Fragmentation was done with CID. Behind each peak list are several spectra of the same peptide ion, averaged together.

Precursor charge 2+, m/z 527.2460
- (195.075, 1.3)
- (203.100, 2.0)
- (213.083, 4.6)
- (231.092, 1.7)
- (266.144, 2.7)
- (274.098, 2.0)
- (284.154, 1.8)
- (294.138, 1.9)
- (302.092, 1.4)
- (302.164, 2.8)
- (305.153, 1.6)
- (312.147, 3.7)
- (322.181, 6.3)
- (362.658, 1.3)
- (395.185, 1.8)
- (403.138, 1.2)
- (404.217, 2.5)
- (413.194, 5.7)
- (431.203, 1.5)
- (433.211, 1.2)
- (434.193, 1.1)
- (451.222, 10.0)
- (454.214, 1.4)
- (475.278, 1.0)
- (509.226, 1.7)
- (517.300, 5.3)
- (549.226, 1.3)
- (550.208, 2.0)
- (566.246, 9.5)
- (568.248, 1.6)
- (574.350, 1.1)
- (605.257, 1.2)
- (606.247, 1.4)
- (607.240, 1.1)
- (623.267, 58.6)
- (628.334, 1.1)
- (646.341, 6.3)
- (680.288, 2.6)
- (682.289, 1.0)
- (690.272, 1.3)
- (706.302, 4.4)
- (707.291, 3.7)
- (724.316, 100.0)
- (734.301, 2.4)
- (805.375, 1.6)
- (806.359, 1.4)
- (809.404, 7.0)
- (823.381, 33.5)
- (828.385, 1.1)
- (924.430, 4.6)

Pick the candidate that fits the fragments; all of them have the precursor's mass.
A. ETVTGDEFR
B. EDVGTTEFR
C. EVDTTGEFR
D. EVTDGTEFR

Option A, ETVTGDEFR. For the b and y ions, the match counts are 10 for A, 4 for B, 5 for C and 7 for D.

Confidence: confident, 99%
Fragment ions: y6 724.32, y5 623.27, y7 823.38, y3 451.22, y4 566.25, y2 322.18, b4-H2O 413.19, b2-H2O 213.08, y8 924.43, y6-H2O 706.30, y6-NH3 707.29, a3 302.16, a2 203.10, int. TGD 274.10, b2 231.09, y2-NH3 305.15, y7-H2O 805.38, b4 431.20, y7-NH3 806.36, y5-NH3 606.25, int. GDE 302.09, y4-NH3 549.23, y6^2+ 362.66, int. TGDE 403.14, y5-H2O 605.26, y3-H2O 433.21, y5-NH3 isotope 607.24, y3-NH3 434.19